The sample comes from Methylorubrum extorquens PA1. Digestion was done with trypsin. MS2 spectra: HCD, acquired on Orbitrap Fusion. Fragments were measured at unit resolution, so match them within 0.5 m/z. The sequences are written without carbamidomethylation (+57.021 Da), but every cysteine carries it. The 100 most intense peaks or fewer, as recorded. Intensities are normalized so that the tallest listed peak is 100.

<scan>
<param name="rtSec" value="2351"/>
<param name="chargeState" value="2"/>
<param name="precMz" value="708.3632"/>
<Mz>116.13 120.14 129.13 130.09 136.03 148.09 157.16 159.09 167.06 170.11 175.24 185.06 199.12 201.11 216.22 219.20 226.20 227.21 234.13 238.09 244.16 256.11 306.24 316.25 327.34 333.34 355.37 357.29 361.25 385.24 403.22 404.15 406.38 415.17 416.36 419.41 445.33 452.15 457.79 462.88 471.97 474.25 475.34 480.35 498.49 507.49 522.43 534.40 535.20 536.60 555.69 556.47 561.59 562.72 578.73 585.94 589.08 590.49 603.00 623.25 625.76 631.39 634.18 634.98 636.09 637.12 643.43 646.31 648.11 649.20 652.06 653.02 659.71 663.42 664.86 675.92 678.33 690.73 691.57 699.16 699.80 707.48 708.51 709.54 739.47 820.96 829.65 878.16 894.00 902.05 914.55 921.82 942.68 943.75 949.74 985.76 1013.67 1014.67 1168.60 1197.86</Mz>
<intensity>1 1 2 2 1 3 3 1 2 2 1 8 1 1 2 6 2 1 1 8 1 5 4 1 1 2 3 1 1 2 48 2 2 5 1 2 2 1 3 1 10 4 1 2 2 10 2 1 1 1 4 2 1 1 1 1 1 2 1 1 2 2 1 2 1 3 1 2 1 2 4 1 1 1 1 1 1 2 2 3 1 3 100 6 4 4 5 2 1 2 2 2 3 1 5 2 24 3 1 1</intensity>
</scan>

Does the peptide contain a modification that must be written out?
Yes, the peptide bears oxidation on M7.

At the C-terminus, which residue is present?
The residue is glutamate (E).

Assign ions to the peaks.
y4 = 403.22; b9 = 1013.67; b9²⁺ = 507.49; b8²⁺ = 471.97; y2 = 219.20; b7 = 829.65; y5 = 474.25; y3 = 306.24; b8 = 942.68; b3 = 355.37; b9 isotope = 1014.67; y1 = 148.09; y4 isotope = 404.15; y4-H2O = 385.24; y5 isotope = 475.34; b8 isotope = 943.75; b11 = 1197.86; a3 = 327.34

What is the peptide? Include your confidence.
  VVRPETM[Oxidation]LAPSAE, 99%

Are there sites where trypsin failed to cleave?
No, none.

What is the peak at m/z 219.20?
m/z 219.20 = y2; the last 2 residues (AE), charge 1+.

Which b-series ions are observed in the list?
b3, b7, b8, b9 and b11.